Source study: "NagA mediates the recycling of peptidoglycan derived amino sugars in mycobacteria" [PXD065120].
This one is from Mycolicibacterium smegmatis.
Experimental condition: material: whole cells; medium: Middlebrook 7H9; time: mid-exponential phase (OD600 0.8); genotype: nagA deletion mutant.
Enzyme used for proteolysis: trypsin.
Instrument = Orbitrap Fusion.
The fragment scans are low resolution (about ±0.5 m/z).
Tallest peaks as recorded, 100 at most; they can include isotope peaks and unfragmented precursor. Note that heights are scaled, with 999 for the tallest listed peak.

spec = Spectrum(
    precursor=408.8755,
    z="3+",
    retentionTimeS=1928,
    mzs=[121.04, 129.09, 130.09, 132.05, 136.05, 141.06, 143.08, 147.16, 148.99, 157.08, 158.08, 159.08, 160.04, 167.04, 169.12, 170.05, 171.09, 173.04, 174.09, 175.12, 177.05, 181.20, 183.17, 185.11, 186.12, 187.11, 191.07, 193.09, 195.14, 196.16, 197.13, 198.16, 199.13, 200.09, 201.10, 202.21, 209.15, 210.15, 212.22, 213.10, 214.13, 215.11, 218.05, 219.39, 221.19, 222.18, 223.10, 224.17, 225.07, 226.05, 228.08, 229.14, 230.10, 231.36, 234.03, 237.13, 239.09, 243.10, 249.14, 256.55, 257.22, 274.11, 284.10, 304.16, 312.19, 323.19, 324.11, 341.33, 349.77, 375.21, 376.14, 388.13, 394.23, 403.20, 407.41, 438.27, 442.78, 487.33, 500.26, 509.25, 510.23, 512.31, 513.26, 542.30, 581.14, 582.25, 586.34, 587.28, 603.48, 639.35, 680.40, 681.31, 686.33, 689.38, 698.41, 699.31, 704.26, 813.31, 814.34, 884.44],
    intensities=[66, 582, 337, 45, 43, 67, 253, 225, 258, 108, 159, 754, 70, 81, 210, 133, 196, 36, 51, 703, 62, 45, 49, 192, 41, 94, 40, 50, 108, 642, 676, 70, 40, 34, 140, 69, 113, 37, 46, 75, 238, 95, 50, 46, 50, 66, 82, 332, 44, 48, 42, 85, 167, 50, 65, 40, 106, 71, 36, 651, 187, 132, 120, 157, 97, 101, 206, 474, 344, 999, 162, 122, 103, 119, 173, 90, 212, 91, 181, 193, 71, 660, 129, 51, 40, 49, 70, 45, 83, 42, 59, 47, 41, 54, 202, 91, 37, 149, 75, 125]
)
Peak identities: 175.12 y1 +R | 304.16 y2 +E | 375.21 y3 +A | 512.31 y4 +H | 698.41 y5 +W | 349.77 y5 2+ | 813.31 y6 +D | 884.44 y7 +A | 442.78 y7 2+ | 341.33 b3 +QIV | 680.40 y5-H2O | 224.17 b2-H2O | 214.13 a2 | 403.20 parent-H2O 3+ | 159.08 immonium W | 376.14 y3 isotope | 513.26 y4 isotope | 699.31 y5 isotope | 814.34 y6 isotope
Plausible peptides: {"QIVADWHAER": 0.99}
Modifications: none
Chemical formula: C54H81N17O16
Calculated mass: 1223.6047 Da
Share of listed intensity explained: 38%
Cleavages seen: 7 of 9
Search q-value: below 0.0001
Protein: Precorrin-6A synthase (Deacetylating) (cobF, A0R3P7)
Location: 78-87
Taxon: Mycolicibacterium smegmatis
Measured neutral mass: 1223.605 Da
Order taken from the database: Q1-V3